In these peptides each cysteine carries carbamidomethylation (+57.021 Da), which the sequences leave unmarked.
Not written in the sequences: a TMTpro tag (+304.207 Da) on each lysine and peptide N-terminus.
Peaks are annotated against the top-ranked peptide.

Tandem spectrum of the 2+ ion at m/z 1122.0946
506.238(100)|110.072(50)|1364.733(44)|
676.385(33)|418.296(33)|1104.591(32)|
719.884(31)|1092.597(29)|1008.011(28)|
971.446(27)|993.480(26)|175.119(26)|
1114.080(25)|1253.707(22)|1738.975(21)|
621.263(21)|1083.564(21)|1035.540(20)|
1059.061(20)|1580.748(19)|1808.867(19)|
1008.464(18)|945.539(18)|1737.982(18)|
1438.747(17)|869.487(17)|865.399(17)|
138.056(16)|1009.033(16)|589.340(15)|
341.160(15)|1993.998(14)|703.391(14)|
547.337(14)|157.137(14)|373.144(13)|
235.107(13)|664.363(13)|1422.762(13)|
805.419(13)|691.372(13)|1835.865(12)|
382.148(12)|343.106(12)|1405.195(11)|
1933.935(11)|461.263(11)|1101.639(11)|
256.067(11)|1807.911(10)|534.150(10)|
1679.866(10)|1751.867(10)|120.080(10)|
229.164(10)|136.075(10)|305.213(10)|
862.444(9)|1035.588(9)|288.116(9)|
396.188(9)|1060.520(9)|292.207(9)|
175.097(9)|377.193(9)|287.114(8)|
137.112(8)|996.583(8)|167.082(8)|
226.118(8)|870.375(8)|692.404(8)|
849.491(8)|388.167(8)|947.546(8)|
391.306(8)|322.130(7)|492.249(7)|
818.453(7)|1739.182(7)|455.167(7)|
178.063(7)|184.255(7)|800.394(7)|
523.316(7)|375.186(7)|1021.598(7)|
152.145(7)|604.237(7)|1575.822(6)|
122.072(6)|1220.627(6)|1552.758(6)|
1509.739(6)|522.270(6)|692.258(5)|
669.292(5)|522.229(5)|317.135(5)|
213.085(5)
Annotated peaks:
m/z 175.119: y1
m/z 305.213: cleaved tag
m/z 377.193: y3
m/z 418.296: b1
m/z 506.238: y4
m/z 547.337: b2
m/z 604.237: y5-NH3
m/z 621.263: y5
m/z 676.385: b3
m/z 691.372: y9++
m/z 719.884: y10++
m/z 805.419: b4
m/z 862.444: b5
m/z 869.487: b10++
m/z 1035.540: y6-H2O
m/z 1060.520: b7-NH3
m/z 1253.707: y8
m/z 1364.733: y9-NH3
m/z 1438.747: y10
m/z 1737.982: b10
m/z 1738.975: b10 M+1
m/z 1807.911: y13-H2O
m/z 1808.867: y13-NH3
First choice: LEEEGQSLKDEMAR [0.99]
Formula: C82[13C]14H161N21[15N]4O33S; Intensity explained: 36%; Backbone bonds with an ion: 10 of 13; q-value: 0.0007; Source protein: Glial fibrillary acidic protein (GFAP, P14136); Precursor neutral mass: 2242.175 Da

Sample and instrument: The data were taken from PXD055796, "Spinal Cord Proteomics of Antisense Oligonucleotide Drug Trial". Taxon: Homo sapiens. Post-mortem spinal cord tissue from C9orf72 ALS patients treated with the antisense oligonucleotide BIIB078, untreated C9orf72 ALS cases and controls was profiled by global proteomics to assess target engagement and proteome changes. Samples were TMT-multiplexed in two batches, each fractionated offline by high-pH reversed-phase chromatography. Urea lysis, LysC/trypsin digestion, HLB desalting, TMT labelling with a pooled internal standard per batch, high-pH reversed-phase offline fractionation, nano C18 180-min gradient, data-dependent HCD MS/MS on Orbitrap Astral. Proteins were cut into peptides with trypsin. Tandem mass spectra were obtained on Orbitrap Astral by means of HCD fragmentation.